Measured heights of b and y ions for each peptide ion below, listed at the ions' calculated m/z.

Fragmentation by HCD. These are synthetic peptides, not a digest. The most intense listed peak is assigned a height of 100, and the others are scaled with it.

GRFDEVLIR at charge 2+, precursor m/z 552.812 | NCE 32
1. 175.119 <100> [y(1)]
2. 214.130 <16> [b(2)]
3. 288.203 <10> [y(2)]
4. 352.672 <2> [b(6)^2]
5. 361.198 <3> [b(3)]
6. 401.287 <13> [y(3)]
7. 409.214 <3> [b(7)^2]
8. 446.250 <3> [y(7)^2]
9. 465.756 <2> [b(8)^2]
10. 476.225 <50> [b(4)]
11. 500.355 <37> [y(4)]
12. 524.301 <5> [y(8)^2]
13. 605.268 <39> [b(5)]
14. 629.398 <61> [y(5)]
15. 704.336 <55> [b(6)]
16. 744.425 <45> [y(6)]
17. 817.420 <92> [b(7)]
18. 891.493 <72> [y(7)]
19. 930.504 <42> [b(8)]

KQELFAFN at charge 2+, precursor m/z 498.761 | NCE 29
1. 133.061 <100> [y(1)]
2. 257.161 <3> [b(2)]
3. 280.129 <38> [y(2)]
4. 323.682 <2> [b(5)^2]
5. 351.166 <5> [y(3)]
6. 359.200 <2> [b(6)^2]
7. 386.203 <4> [b(3)]
8. 432.734 <1> [b(7)^2]
9. 498.235 <3> [y(4)]
10. 499.287 <14> [b(4)]
11. 611.319 <1> [y(5)]
12. 646.356 <17> [b(5)]
13. 717.393 <45> [b(6)]
14. 864.461 <28> [b(7)]

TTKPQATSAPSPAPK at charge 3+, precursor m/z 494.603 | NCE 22
1. 147.113 <2> [y(1)]
2. 203.103 <7> [b(2)]
3. 244.166 <3> [y(2)]
4. 298.674 <45> [y(6)^2]
5. 314.177 <7> [b(6)^2]
6. 334.192 <7> [y(7)^2]
7. 364.701 <15> [b(7)^2]
8. 377.708 <5> [y(8)^2]
9. 408.217 <9> [b(8)^2]
10. 412.255 <4> [y(4)]
11. 428.232 <3> [y(9)^2]
12. 443.735 <8> [b(9)^2]
13. 596.340 <100> [y(6)]
14. 627.346 <8> [b(6)]
15. 640.354 <13> [y(13)^2]
16. 667.377 <9> [y(7)]
17. 690.878 <5> [y(14)^2]
18. 728.394 <5> [b(7)]
19. 754.409 <28> [y(8)]
20. 815.426 <7> [b(8)]
21. 886.463 <9> [b(9)]

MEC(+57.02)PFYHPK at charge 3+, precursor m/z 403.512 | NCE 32
1. 147.113 <21> [y(1)]
2. 191.116 <3> [y(3)^2]
3. 244.166 <100> [y(2)]
4. 261.090 <20> [b(2)]
5. 272.648 <2> [y(4)^2]
6. 381.224 <27> [y(3)]
7. 394.708 <38> [y(6)^2]
8. 421.121 <18> [b(3)]
9. 474.723 <5> [y(7)^2]
10. 518.174 <2> [b(4)]
11. 544.288 <30> [y(4)]
12. 691.356 <32> [y(5)]
13. 788.409 <50> [y(6)]

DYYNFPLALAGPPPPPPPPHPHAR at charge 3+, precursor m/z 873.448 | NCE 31
1. 175.119 <20> [y(1)]
2. 246.156 <5> [y(2)]
3. 279.098 <56> [b(2)]
4. 357.693 <4> [y(6)^2]
5. 406.220 <22> [y(7)^2]
6. 442.161 <25> [b(3)]
7. 454.746 <30> [y(8)^2]
8. 480.268 <26> [y(4)]
9. 503.272 <57> [y(9)^2]
10. 551.799 <70> [y(10)^2]
11. 556.204 <15> [b(4)]
12. 600.325 <100> [y(11)^2]
13. 648.852 <58> [y(12)^2]
14. 697.378 <68> [y(13)^2]
15. 703.272 <33> [b(5)]
16. 714.379 <12> [y(6)]
17. 725.889 <16> [y(14)^2]
18. 761.407 <7> [y(15)^2]
19. 811.432 <23> [y(7)]
20. 817.949 <6> [y(16)^2]
21. 908.485 <52> [y(8)]
22. 910.010 <5> [y(18)^2]
23. 913.409 <4> [b(7)]
24. 958.536 <54> [y(19)^2]
25. 984.446 <6> [b(8)]
26. 1005.538 <65> [y(9)]
27. 1032.071 <3> [y(20)^2]
28. 1089.092 <5> [y(21)^2]
29. 1097.530 <4> [b(9)]
30. 1102.590 <64> [y(10)]
31. 1170.624 <5> [y(22)^2]
32. 1199.643 <66> [y(11)]
33. 1225.589 <8> [b(11)]
34. 1296.696 <54> [y(12)]
35. 1393.749 <29> [y(13)]
36. 1450.770 <30> [y(14)]
37. 1521.807 <15> [y(15)]

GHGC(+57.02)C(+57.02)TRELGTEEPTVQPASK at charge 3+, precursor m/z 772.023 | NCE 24
1. 147.113 <3> [y(1)]
2. 195.088 <49> [b(2)]
3. 234.145 <8> [y(2)]
4. 252.109 <6> [b(3)]
5. 402.235 <43> [y(4)]
6. 414.235 <14> [y(8)^2]
7. 415.163 <3> [b(7)^2]
8. 479.685 <4> [b(8)^2]
9. 530.293 <10> [y(5)]
10. 536.227 <15> [b(9)^2]
11. 564.737 <6> [b(10)^2]
12. 615.261 <13> [b(11)^2]
13. 629.362 <3> [y(6)]
14. 679.782 <27> [b(12)^2]
15. 744.304 <100> [b(13)^2]
16. 792.830 <4> [b(14)^2]
17. 821.426 <2> [y(15)^2]
18. 827.462 <67> [y(8)]
19. 829.319 <3> [b(7)]
20. 843.354 <7> [b(15)^2]
21. 871.950 <4> [y(16)^2]
22. 892.888 <10> [b(16)^2]
23. 951.965 <7> [y(17)^2]
24. 956.505 <15> [y(9)]
25. 956.917 <32> [b(17)^2]
26. 1031.980 <11> [y(18)^2]
27. 1040.962 <4> [b(19)^2]
28. 1060.491 <89> [y(19)^2]
29. 1071.446 <4> [b(9)]
30. 1084.478 <4> [b(20)^2]
31. 1085.547 <6> [y(10)]
32. 1128.467 <4> [b(10)]
33. 1186.595 <3> [y(11)]
34. 1243.616 <8> [y(12)]
35. 1358.558 <3> [b(12)]
36. 1487.600 <7> [b(13)]

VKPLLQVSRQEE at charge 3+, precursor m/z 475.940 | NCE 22
1. 148.060 <37> [y(1)]
2. 219.657 <1> [b(4)^2]
3. 228.171 <41> [b(2)]
4. 276.199 <20> [b(5)^2]
5. 277.103 <4> [y(2)]
6. 281.135 <1> [y(4)^2]
7. 324.651 <12> [y(5)^2]
8. 340.229 <100> [b(6)^2]
9. 374.185 <34> [y(6)^2]
10. 389.763 <32> [b(7)^2]
11. 405.162 <3> [y(3)]
12. 433.279 <4> [b(8)^2]
13. 438.215 <19> [y(7)^2]
14. 438.307 <10> [b(4)]
15. 494.757 <4> [y(8)^2]
16. 511.329 <6> [b(9)^2]
17. 551.392 <14> [b(5)]
18. 561.263 <12> [y(4)]
19. 575.359 <10> [b(10)^2]
20. 599.825 <67> [y(10)^2]
21. 639.880 <29> [b(11)^2]
22. 648.295 <89> [y(5)]
23. 663.872 <22> [y(11)^2]
24. 679.450 <27> [b(6)]
25. 747.363 <62> [y(6)]
26. 778.519 <3> [b(7)]
27. 875.422 <8> [y(7)]
28. 988.506 <2> [y(8)]
29. 1101.590 <1> [y(9)]